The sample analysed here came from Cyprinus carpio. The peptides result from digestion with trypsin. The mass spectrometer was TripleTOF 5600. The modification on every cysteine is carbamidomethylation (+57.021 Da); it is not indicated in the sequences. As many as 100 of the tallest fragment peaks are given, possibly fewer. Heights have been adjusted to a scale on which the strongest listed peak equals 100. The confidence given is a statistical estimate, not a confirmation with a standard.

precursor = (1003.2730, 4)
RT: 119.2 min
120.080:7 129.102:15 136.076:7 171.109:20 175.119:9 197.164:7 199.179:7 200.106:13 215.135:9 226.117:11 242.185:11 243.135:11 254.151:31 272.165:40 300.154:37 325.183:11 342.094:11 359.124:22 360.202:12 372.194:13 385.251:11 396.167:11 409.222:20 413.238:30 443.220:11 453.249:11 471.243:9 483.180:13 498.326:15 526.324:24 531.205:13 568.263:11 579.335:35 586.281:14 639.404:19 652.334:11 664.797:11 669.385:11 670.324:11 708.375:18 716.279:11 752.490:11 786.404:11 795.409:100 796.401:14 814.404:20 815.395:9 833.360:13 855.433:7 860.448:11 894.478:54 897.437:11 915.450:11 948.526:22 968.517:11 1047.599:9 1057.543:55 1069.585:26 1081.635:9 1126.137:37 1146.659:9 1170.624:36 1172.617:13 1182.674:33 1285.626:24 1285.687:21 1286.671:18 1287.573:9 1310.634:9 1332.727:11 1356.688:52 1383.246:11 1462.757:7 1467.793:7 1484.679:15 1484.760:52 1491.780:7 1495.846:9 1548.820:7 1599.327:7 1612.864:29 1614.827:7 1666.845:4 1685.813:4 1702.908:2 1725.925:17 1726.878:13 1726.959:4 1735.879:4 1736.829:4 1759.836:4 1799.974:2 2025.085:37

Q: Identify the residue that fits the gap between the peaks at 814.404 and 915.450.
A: The two peaks differ by 101.046; this matches threonine (T), residue mass 101.048.

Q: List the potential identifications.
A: VATAQDDITGDGTTSNVLIIGELLKQADLYVSEGLHPR (0.99)

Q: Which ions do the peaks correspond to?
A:
795.409  y7
1057.543  y9
894.478  y8
1356.688  y12
1484.760  y13
272.165  b3
2025.085  y18
300.154  int. IGE
1126.137  y20²⁺
1170.624  y10
579.335  y5
1182.674  y21²⁺
254.151  b3-H2O
413.238  int. IIGE
1612.864  y14
1069.585  y19²⁺
814.404  b8
171.109  b2
708.375  y6
1725.925  y15
586.281  b6
325.183  b4-H2O
897.437  b9-H2O
242.185  int. LK
915.450  b9
243.135  int. EL
453.249  b5-H2O
568.263  b6-H2O
670.324  y12-NH3²⁺
786.404  a8
1332.727  y24²⁺
1383.246  y25²⁺
175.119  y1
136.076  imm Y
1599.327  b31-H2O²⁺
1735.879  b34-H2O²⁺
1759.836  b18

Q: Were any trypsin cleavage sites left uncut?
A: The count is 1, after K25.

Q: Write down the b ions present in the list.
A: b2, b3, b6, b8, b9 and b18.

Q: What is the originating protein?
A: Chaperonin containing TCP1, subunit 6A (zeta 1) (cct6a, A0A8C1KDJ5), residues 105 to 142 (shared; other genes: 3).

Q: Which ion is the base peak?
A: m/z: 795.409 | Ion: y7 | Description: the last 7 residues (SEGLHPR), charge 1+